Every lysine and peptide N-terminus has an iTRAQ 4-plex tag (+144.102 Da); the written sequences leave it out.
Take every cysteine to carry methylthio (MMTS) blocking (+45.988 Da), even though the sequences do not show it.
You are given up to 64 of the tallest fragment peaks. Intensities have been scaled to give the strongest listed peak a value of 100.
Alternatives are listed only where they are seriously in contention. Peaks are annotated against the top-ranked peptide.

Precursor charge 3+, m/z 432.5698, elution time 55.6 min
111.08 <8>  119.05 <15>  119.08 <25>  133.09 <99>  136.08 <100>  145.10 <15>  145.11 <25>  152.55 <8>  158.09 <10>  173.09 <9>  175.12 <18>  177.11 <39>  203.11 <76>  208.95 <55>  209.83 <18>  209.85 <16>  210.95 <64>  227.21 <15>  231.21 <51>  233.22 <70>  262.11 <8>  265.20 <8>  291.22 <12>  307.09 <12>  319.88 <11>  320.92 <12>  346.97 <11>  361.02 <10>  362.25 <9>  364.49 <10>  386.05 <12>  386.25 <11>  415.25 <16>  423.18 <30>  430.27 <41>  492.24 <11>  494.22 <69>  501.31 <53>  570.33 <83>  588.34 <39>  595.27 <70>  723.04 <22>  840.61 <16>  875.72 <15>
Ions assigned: 175.12 is y1, 423.18 is y3, 494.22 is y4, 595.27 is y5, 430.27 is b3, 501.31 is b4, 588.34 is b5, 158.09 is y1-17, 307.09 is y2-17, 570.33 is b5-18, 145.11 is intact tag
Peptide candidates:
* LTAASITAVCR (prob. 99%)
Calculated monoisotopic mass: 1294.6859 Da
Error: +1.3 ppm
Matched intensity: 34%
Backbone bonds with an ion: 7 of 10
Observed mass: 1294.688 Da

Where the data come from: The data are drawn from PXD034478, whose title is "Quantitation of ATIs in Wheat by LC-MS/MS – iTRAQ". The study's record names Triticum aestivum and Triticum turgidum subsp. durum. Experimental condition: material: wholemeal flour (grain); extract: total extractable protein (50% 1-propanol, Tris-HCl, DTT), tryptic peptides; itraq mix: control cultivar (114, 116) and ATI-silenced line (115, 117). The digestion used trypsin. The experiment used Q Exactive HF as its mass spectrometer.